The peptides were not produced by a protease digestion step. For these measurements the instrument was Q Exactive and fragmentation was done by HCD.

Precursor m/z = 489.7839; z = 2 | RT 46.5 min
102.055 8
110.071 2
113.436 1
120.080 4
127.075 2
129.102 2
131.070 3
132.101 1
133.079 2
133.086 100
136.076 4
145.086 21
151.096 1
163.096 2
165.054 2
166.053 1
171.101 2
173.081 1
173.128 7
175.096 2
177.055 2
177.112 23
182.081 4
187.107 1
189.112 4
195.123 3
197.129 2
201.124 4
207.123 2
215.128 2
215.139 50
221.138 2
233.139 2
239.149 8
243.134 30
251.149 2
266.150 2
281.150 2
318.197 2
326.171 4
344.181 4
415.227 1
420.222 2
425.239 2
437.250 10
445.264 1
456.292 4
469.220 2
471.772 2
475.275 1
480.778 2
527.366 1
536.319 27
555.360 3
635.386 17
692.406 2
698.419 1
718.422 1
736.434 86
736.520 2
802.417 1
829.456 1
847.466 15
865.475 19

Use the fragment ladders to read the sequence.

The precursor has m/z 489.7839 and charge 2+, which gives a neutral mass of 977.553 Da.

Stepping through the y ions from the C-terminus, beginning from water plus a proton (19.018):
y1 182.081: +163.063 = Y
y2 281.150: +99.069 = V
y3 437.250: +156.100 = R
y4 536.319: +99.069 = V
y5 635.386: +99.067 = V
y6 736.434: +101.048 = T
y7 865.475: +129.041 = E
Subtracting the last y ion from MH+: 113.09 = L/I

The b-ion series, read from the N-terminus, with a start of 1.007 (one proton):
b2 243.134: +242.127 = a gap that could be E + L/I, or K + N
b3 344.181: +101.047 = T
b(n) 698.419: +354.238 = a stretch that the mass alone does not identify
Difference between MH+ less water and the last b ion: 262.13 = a gap that could be V + Y

Answer: the peptide is LETVVRVY, with calculated mass 977.555 Da. Telling L from I takes more than these masses.

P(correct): 99%
Assignments: 102.055 immonium E, 136.076 immonium Y, 173.128 internal TV-28, 182.081 y1, 201.124 internal TV, 215.139 a2, 243.134 b2, 281.150 y2, 318.197 y5^2, 326.171 b3-18, 344.181 b3, 420.222 y3-17, 425.239 b4-18, 437.250 y3, 456.292 internal TVVR, 480.778 precursor-18^2, 536.319 y4, 635.386 y5, 698.419 b6, 718.422 y6-18, 736.434 y6, 847.466 y7-18, 865.475 y7